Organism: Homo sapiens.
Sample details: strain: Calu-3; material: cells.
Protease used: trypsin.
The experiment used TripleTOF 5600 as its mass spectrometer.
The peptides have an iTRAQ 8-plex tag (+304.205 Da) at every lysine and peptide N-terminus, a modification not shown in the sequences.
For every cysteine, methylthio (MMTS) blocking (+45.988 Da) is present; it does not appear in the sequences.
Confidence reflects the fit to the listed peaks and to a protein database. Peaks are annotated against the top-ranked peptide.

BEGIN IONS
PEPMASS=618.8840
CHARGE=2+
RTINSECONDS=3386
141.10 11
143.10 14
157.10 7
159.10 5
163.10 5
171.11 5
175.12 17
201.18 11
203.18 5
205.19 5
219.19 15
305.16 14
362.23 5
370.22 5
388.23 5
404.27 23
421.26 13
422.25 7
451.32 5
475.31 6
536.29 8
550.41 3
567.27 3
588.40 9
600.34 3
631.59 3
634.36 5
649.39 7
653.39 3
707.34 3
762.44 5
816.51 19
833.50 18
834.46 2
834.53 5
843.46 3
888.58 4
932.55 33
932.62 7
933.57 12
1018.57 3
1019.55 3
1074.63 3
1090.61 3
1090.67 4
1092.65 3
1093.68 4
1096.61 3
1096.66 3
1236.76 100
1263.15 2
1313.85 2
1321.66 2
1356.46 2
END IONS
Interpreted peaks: 175.12 -> y1, 421.26 -> y3, 536.29 -> y4, 762.44 -> y6, 833.50 -> y7, 404.27 -> b1, 475.31 -> b2, 588.40 -> b3, 816.51 -> b5, 305.16 -> y2-17, 1236.76 -> parent
Call: VALLDVFR [near certain]
Modified residues: only the fixed ones
Calculated mass: 1235.7545 Da
Mass error: -0.8 ppm
Cleavages seen: 6 of 7
Source protein: DNA replication licensing factor MCM3 (MCM3, P25205)
Protein positions: 749-756
Species: Homo sapiens
Stretches of unproven order: V6-F7